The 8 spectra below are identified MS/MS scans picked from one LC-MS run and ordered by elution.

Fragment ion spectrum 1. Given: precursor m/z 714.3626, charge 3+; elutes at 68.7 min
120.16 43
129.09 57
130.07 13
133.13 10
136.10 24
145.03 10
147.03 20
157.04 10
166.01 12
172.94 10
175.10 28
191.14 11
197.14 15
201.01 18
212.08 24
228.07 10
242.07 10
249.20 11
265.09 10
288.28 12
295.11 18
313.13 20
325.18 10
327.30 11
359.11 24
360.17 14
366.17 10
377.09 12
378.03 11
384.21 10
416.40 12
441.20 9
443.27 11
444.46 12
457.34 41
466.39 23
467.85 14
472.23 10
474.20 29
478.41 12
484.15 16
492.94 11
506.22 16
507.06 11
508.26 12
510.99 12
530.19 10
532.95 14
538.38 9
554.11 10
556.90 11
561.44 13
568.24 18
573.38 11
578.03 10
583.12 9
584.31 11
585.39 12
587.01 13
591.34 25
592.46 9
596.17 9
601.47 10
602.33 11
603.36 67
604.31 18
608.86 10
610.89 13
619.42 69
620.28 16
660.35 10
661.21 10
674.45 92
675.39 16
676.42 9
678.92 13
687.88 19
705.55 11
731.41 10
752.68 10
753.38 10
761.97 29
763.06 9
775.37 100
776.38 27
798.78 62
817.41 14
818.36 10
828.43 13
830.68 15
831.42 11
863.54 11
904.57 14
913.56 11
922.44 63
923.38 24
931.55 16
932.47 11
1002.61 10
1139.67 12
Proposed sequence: KITYLPNTAGC(cam)FTAEDAIR
Confidence: 99%
Close rivals: none close
Molecular formula: C94H149N25O30S | Explained intensity: 43% | Precursor neutral mass: 2140.066 Da
Peak labels: 120.16 = F immonium | 136.10 = Y immonium | 175.10 = y1 | 242.07 = b2 | 288.28 = y2 | 325.18 = b3-H2O | 359.11 = y3 | 466.39 = b8++ | 474.20 = y4 | 506.22 = b4 | 530.19 = b10++ | 603.36 = y5 | 604.31 = y5 M+1 | 619.42 = b5 | 620.28 = b5 M+1 | 674.45 = y6 | 675.39 = y6 M+1 | 761.97 = y14++ | 775.37 = y7 | 776.38 = y7 M+1 | 922.44 = y8 | 923.38 = y8 M+1 | 931.55 = b8 | 932.47 = b8 M+1 | 1002.61 = b9

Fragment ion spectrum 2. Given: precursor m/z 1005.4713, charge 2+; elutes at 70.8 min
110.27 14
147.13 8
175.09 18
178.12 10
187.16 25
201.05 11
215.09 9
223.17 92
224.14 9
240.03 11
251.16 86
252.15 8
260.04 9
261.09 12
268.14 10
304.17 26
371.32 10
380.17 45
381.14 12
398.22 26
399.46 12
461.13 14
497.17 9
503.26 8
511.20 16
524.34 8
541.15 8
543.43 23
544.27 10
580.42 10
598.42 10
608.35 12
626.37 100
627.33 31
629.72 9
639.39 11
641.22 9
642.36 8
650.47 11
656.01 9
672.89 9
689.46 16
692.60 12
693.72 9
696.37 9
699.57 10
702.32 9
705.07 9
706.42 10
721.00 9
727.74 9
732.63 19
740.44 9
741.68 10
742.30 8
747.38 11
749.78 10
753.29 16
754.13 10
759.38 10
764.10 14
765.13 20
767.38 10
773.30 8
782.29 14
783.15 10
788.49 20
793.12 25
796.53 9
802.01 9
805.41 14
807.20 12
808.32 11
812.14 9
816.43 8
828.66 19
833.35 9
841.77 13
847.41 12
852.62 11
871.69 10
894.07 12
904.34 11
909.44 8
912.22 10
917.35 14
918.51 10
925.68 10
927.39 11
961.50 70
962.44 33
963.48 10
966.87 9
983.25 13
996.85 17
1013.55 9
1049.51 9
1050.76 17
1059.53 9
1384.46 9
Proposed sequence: HIFLDPNPDPATSWDER
Confidence: 99%
Close rivals: none close
Molecular formula: C90H128N24O29 | Explained intensity: 39% | Precursor neutral mass: 2008.928 Da
Peak labels: 175.09 = y1 | 223.17 = a2 | 251.16 = b2 | 304.17 = y2 | 380.17 = b3-H2O | 381.14 = b3-H2O M+1 | 398.22 = b3 | 511.20 = b4 | 598.42 = a5 | 608.35 = b5-H2O | 626.37 = b5 | 627.33 = b5 M+1 | 847.41 = y7-NH3 | 961.50 = y8 | 962.44 = y8 M+1 | 1049.51 = b9

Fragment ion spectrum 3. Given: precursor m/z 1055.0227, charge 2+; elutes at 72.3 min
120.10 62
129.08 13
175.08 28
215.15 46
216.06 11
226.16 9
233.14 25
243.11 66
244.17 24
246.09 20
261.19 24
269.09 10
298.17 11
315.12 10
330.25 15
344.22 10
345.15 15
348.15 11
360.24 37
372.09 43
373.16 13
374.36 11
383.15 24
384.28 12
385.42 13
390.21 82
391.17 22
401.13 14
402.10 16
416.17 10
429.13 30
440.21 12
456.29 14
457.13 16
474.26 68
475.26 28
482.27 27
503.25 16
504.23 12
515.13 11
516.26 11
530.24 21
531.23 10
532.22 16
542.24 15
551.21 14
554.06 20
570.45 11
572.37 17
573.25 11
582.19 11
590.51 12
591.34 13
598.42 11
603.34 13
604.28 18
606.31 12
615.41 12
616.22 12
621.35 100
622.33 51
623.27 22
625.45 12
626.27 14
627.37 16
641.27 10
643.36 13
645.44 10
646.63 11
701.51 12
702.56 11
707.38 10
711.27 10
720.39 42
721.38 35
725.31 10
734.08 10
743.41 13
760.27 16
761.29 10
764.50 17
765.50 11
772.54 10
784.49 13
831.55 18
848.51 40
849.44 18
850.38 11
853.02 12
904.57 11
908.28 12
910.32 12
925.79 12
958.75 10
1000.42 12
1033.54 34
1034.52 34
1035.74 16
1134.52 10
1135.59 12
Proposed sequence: EIFLSANEATGQQVFNNAR
Confidence: 99%
Close rivals: none close
Molecular formula: C91H141N27O31 | Explained intensity: 42% | Precursor neutral mass: 2108.031 Da
Peak labels: 120.10 = F immonium | 175.08 = y1 | 215.15 = a2 | 243.11 = b2 | 246.09 = y2 | 360.24 = y3 | 390.21 = b3 | 391.17 = b3 M+1 | 456.29 = y4-H2O | 474.26 = y4 | 503.25 = b4 | 572.37 = b5-H2O | 603.34 = y5-H2O or y11++ | 604.28 = y5-NH3 | 621.35 = y5 | 622.33 = y5 M+1 | 643.36 = b6-H2O | 720.39 = y6 | 848.51 = y7 | 849.44 = y7 M+1 | 904.57 = b8 | 1033.54 = y9 | 1134.52 = y10

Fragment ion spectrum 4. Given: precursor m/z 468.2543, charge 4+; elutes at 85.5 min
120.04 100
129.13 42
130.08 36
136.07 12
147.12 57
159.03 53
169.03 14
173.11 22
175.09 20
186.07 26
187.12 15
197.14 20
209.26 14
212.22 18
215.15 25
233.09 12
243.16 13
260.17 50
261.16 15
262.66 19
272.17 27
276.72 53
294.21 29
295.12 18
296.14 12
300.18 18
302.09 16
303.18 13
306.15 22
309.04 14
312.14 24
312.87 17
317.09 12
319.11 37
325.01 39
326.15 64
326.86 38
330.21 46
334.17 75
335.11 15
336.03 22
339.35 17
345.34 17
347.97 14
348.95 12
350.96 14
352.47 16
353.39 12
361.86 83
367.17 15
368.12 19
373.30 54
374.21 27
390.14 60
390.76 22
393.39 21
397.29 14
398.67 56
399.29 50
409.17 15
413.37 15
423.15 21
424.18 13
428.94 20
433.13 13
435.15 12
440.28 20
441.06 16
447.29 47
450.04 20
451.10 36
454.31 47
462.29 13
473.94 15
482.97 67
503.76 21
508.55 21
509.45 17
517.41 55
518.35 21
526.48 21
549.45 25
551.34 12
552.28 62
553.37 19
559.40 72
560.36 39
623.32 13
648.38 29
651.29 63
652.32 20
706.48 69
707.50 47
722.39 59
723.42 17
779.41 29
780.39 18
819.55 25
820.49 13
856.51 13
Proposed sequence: RHEEVAGQGSLFWILK
Confidence: 99%
Close rivals: none close
Molecular formula: C86H132N24O23 | Explained intensity: 43% | Precursor neutral mass: 1868.988 Da
Peak labels: 120.04 = F immonium | 129.13 = a1 or y1-H2O | 147.12 = y1 | 159.03 = W immonium | 212.22 = b3++ | 243.16 = y2-NH3 | 260.17 = y2 | 276.72 = b4++ | 294.21 = b2 | 326.15 = b5++ | 361.86 = b6++ | 373.30 = y3 | 423.15 = b3 | 454.31 = b8++ | 482.97 = b9++ | 526.48 = b10++ | 552.28 = b4 | 553.37 = b4 M+1 | 559.40 = y4 | 651.29 = b5 | 652.32 = b5 M+1 | 706.48 = y5 | 722.39 = b6 | 723.42 = b6 M+1 | 779.41 = b7 | 780.39 = b7 M+1 | 819.55 = y6 | 820.49 = y6 M+1

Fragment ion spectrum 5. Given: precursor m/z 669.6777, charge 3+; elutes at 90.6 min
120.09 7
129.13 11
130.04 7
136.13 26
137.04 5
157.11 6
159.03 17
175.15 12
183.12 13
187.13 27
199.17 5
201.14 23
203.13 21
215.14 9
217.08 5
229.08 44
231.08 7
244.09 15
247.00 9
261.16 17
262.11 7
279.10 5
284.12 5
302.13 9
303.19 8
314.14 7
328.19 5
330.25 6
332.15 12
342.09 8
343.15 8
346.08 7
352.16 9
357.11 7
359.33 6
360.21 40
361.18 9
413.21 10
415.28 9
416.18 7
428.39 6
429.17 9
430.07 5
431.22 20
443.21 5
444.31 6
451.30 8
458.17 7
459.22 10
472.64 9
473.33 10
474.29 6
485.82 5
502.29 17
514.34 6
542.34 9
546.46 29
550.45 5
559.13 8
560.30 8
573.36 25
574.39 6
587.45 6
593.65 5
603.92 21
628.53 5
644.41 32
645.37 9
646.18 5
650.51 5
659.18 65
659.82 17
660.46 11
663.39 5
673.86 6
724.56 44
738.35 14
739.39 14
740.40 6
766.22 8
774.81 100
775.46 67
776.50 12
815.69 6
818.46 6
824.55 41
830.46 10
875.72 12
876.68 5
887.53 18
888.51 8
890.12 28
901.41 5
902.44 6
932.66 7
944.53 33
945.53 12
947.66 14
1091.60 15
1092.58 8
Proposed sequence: LDMVTIQDFGGWAAAQKR
Confidence: 99%
Close rivals: none close
Molecular formula: C89H139N25O26S | Explained intensity: 50% | Precursor neutral mass: 2006.011 Da
Peak labels: 120.09 = F immonium | 157.11 = y1-H2O | 159.03 = W immonium | 175.15 = y1 | 201.14 = a2 | 229.08 = b2 | 303.19 = y2 | 332.15 = a3 | 360.21 = b3 | 361.18 = b3 M+1 | 431.22 = y3 or a4 | 444.31 = y8++ | 459.22 = b4 | 472.64 = y9++ | 502.29 = y4 | 542.34 = b5-H2O | 546.46 = y10++ | 573.36 = y5 | 574.39 = y5 M+1 | 603.92 = y11++ | 644.41 = y6 | 645.37 = y6 M+1 | 724.56 = y13++ | 774.81 = y14++ | 824.55 = y15++ | 830.46 = y7 | 887.53 = y8 | 890.12 = y16++ | 944.53 = y9 | 945.53 = y9 M+1 | 947.66 = y17++ | 1091.60 = y10 | 1092.58 = y10 M+1

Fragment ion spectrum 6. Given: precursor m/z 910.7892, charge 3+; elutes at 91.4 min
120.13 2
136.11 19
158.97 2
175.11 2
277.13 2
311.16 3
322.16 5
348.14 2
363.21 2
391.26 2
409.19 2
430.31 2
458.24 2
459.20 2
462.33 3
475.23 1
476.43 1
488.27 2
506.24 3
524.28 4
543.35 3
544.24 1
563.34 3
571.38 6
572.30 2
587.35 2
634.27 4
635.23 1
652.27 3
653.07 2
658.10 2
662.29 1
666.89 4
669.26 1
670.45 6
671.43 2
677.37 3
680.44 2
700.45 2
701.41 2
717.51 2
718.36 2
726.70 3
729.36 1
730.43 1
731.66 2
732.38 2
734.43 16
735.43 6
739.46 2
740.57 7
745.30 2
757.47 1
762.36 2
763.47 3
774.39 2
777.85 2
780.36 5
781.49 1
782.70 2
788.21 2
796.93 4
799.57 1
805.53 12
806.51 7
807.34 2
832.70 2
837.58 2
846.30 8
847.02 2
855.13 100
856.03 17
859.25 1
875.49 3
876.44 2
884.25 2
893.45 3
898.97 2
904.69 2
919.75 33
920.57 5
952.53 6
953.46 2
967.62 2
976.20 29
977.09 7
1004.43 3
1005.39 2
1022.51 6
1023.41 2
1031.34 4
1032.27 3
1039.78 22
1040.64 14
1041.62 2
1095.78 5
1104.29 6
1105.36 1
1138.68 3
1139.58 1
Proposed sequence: TGYSDQQLEPGRFIVSFAGNTVTSR
Confidence: 99%
Close rivals: none close
Molecular formula: C119H184N34O40 | Explained intensity: 64% | Precursor neutral mass: 2729.346 Da
Peak labels: 120.13 = F immonium | 136.11 = Y immonium | 322.16 = b3 | 363.21 = y3 | 462.33 = y4 | 506.24 = b5-H2O | 524.28 = b5 | 563.34 = y5 | 634.27 = b6-H2O | 635.23 = b6-H2O M+1 | 652.27 = b6 | 666.89 = b12++ | 677.37 = y6 | 734.43 = y7 | 735.43 = y7 M+1 | 740.57 = b13++ | 762.36 = b7-H2O | 780.36 = b7 | 781.49 = b7 M+1 | 796.93 = b14++ | 805.53 = y8 | 846.30 = b15++ or y16-H2O++ | 855.13 = y16++ | 875.49 = b8-H2O | 893.45 = b8 | 919.75 = y17++ | 952.53 = y9 | 953.46 = y9 M+1 | 976.20 = y18++ | 1004.43 = b9-H2O | 1039.78 = y19++ or y10 | 1104.29 = y20++ | 1138.68 = y11 | 1139.58 = y11 M+1

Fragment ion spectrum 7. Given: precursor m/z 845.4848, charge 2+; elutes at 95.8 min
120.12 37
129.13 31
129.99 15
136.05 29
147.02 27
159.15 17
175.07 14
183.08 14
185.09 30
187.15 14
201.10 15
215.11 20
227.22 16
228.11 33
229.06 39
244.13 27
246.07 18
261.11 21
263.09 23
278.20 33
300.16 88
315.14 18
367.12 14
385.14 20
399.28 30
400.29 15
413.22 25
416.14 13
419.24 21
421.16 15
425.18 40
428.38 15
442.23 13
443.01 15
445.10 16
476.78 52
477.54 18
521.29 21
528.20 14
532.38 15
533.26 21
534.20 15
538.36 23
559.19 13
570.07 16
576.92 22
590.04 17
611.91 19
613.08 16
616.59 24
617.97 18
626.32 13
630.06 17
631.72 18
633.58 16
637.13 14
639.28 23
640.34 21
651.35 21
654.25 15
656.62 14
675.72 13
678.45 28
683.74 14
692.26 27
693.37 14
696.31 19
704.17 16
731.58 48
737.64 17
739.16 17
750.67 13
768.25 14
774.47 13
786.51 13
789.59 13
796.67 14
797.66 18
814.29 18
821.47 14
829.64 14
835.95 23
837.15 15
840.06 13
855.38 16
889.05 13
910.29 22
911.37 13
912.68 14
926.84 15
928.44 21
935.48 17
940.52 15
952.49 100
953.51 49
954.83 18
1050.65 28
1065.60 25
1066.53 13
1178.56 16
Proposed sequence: IDALVKDNAVLLFMK
Confidence: 99%
Close rivals: none close
Molecular formula: C78H132N18O21S | Explained intensity: 27% | Precursor neutral mass: 1688.955 Da
Peak labels: 120.12 = F immonium | 129.13 = y1-H2O | 147.02 = y1 | 201.10 = a2 | 229.06 = b2 | 278.20 = y2 | 300.16 = b3 | 385.14 = a4 | 413.22 = b4 | 425.18 = y3 | 521.29 = y4-NH3 | 538.36 = y4 | 590.04 = y10++ | 651.35 = y5 | 731.58 = y13++ | 821.47 = y7 | 935.48 = y8 | 940.52 = b9 | 1050.65 = y9 | 1178.56 = y10

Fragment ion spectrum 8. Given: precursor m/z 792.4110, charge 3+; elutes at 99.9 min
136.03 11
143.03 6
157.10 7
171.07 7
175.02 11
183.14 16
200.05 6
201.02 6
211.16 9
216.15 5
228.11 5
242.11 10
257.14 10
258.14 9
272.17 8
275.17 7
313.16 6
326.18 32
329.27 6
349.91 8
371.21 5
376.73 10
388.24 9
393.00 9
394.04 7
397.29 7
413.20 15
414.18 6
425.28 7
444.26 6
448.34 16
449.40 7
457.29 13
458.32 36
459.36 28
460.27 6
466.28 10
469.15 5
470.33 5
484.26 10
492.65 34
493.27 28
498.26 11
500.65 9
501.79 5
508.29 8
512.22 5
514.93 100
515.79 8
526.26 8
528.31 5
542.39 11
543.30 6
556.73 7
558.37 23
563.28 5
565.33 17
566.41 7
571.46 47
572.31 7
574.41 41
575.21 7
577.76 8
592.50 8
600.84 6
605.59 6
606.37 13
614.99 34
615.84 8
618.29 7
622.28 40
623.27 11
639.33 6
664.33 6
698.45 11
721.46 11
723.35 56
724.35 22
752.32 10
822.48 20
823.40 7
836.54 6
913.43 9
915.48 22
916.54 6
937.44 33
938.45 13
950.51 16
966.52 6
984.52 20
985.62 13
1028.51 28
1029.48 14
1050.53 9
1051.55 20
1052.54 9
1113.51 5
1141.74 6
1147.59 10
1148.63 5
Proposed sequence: RPPC(cam)QLYLISPLDVTGGFADR
Confidence: 99%
Close rivals: none close
Molecular formula: C106H167N29O31S | Explained intensity: 51% | Precursor neutral mass: 2374.211 Da
Peak labels: 136.03 = Y immonium | 157.10 = y1-H2O | 175.02 = y1 | 272.17 = y2-H2O | 376.73 = b6++ | 458.32 = b7++ | 493.27 = b4-H2O | 508.29 = y4 | 514.93 = b8++ | 565.33 = y5 | 566.41 = y5 M+1 | 571.46 = b9++ | 574.41 = y11++ | 614.99 = b10++ | 622.28 = y6 | 623.27 = y6 M+1 | 639.33 = b5 | 723.35 = y7 | 724.35 = y7 M+1 | 752.32 = b6 | 822.48 = y8 | 823.40 = y8 M+1 | 915.48 = b7 | 916.54 = b7 M+1 | 937.44 = y9 | 938.45 = y9 M+1 | 1028.51 = b8 | 1029.48 = b8 M+1 | 1050.53 = y10 | 1141.74 = b9 | 1147.59 = y11 | 1148.63 = y11 M+1

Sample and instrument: The study covers Rhizobium sp. Leaf68 and Sphingomonas sp. Leaf257. Digestion enzyme: trypsin. MS instrument: Orbitrap Fusion | fragmentation: HCD. Fragment masses are of low resolution, good to about 0.5 m/z.